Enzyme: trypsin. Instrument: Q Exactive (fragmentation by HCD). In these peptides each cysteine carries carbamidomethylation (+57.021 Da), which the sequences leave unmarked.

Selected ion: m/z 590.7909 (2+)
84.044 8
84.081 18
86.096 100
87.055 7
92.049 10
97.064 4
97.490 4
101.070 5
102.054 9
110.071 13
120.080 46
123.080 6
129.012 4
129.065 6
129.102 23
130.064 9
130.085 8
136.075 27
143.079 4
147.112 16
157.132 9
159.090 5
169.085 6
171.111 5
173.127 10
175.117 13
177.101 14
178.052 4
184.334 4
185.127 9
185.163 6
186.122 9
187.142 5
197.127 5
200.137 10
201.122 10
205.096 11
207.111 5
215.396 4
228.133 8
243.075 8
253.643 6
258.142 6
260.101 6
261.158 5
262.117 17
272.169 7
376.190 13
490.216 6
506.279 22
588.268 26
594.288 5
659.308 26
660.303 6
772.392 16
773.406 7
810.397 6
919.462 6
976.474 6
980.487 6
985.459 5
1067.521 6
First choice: GFGFIAPDGGSR (0.99)
Calculated mass: 1179.5673 Da
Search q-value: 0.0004
Peak labels: [(86.096, "immonium L/I"), (120.080, "immonium F"), (157.132, "int(IA-CO)"), (175.117, "y1+"), (177.101, "a2+"), (185.127, "int(IA)"), (205.096, "b2+"), (261.158, "int(FI)"), (262.117, "b3+"), (376.190, "y4+"), (588.268, "y6+"), (659.308, "y7+"), (772.392, "y8+"), (919.462, "y9+"), (976.474, "y10+")]